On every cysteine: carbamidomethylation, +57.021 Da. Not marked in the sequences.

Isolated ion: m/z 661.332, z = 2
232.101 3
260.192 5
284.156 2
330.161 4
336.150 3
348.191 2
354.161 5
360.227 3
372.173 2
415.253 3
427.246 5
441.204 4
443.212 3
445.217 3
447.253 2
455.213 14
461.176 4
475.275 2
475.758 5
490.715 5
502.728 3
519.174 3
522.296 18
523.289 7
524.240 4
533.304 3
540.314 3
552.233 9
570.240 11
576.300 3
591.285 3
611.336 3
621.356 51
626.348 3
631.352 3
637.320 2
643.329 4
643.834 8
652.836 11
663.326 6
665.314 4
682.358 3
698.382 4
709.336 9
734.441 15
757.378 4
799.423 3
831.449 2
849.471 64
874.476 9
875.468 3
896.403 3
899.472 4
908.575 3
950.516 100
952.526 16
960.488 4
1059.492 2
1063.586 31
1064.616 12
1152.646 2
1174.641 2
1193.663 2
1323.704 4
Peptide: EELTDIVDFLK (very likely, 90%)
Modifications: none
Molecular formula: C60H96N12O21
Explained intensity: 65%
Bonds covered: 7 of 10
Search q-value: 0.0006
From protein: AAA+ ATPase domain-containing protein (PDIGIT_LOCUS3555, A0A9W4XG69)
Position in protein: 279-289
Order not fixed by the main ion series: D8-F9, L10-K11
Peak assignments: 260.192 y2, 330.161 int(LTD), 354.161 b3-H2O, 372.173 b3, 443.212 int(DIVD), 455.213 b4-H2O, 475.758 y8^2+, 522.296 y4, 523.289 y9-H2O^2+, 570.240 b5-H2O, 621.356 y5, 652.836 p-NH3^2+, 734.441 y6, 831.449 y7-H2O, 849.471 y7, 950.516 y8, 1063.586 y9, 1174.641 y10-H2O

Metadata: Taxon: Periconia digitata. Digested with trypsin. The experiment used timsTOF Pro as its mass spectrometer.